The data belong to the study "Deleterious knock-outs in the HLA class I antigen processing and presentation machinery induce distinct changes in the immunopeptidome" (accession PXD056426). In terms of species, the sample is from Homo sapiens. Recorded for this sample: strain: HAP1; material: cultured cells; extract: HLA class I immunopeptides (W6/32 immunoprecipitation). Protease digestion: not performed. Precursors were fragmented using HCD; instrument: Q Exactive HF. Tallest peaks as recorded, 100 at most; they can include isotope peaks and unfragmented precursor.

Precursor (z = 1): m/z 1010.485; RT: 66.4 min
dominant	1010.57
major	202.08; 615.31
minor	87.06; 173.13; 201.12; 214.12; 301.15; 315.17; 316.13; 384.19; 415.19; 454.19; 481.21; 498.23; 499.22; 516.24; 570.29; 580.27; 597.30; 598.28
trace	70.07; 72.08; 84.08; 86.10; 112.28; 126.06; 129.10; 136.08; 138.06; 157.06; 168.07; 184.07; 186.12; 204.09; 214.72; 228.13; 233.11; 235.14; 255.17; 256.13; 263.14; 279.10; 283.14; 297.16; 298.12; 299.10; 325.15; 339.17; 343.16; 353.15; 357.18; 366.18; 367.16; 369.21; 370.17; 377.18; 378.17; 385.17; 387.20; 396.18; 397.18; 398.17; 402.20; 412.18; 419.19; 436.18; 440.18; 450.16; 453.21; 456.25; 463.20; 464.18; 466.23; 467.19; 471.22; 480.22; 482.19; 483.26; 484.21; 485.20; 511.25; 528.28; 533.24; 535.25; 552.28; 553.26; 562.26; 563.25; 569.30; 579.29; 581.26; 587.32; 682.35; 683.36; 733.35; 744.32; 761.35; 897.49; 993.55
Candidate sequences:
1. SLNSNVYDV, 99%
Elemental formula: C43H67N11O17; Calculated monoisotopic mass: 1009.4716 Da; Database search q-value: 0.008; Precursor neutral mass: 1009.478 Da
Fragment ions: {"615.31": "b6", "316.13": "NSN internal", "415.19": "NSNV internal", "87.06": "Imm-N", "498.23": "b5-H2O", "598.28": "b6-NH3", "301.15": "SNV internal", "499.22": "b5-NH3", "315.17": "b3", "201.12": "b2", "516.24": "b5", "597.30": "b6-H2O", "384.19": "b4-H2O", "173.13": "a2", "402.20": "b4", "298.12": "NSN-H2O internal", "86.10": "Imm-L/I", "136.08": "Imm-Y", "396.18": "y3", "587.32": "a6", "283.14": "SNV-H2O internal", "378.17": "y3-H2O", "377.18": "NVY internal", "72.08": "Imm-V", "385.17": "b4-NH3", "397.18": "y3 iso1", "233.11": "y2", "761.35": "b7-NH3"}